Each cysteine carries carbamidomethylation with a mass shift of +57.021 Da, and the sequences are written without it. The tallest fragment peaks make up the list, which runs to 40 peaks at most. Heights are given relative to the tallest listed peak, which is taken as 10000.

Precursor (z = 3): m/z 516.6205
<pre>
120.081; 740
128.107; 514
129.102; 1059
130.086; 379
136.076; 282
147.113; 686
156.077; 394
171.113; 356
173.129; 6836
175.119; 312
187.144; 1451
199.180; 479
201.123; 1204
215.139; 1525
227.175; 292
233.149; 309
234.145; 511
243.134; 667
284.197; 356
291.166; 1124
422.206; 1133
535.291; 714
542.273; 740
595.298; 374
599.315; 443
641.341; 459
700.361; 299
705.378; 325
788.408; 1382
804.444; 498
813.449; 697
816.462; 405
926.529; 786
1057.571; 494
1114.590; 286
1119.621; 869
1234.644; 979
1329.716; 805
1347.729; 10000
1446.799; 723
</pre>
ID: TVLDRVDTIIMGSK
Estimated confidence: 99%
Modifications: none; Formula: C66H118N18O22S; Calculated mass: 1546.8389 Da; Mass error: +0.5 ppm; Backbone bonds with an ion: 9 of 13; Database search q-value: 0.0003; Protein's organism: Nematostella vectensis; Precursor neutral mass: 1546.840 Da
What each peak is: y1 147.113, y2 234.145, y3 291.166, y4 422.206, y5 535.291, y10 1119.621, y11 1234.644, y12 1347.729, y13 1446.799, b2 201.123, y1-H2O 129.102, y1-NH3 130.086, y12-H2O 1329.716, a2 173.129, internal TI-CO 187.144, internal II-CO 199.180, internal TI 215.139, internal II 227.175

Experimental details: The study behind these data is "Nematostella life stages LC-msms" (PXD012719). The sample was obtained from Nematostella vectensis. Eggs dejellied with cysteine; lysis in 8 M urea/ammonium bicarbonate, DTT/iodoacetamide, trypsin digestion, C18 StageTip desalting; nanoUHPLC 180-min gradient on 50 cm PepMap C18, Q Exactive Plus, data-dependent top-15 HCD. The sample was digested using trypsin. Charge deconvolution was applied to those fragments whose charge was readable.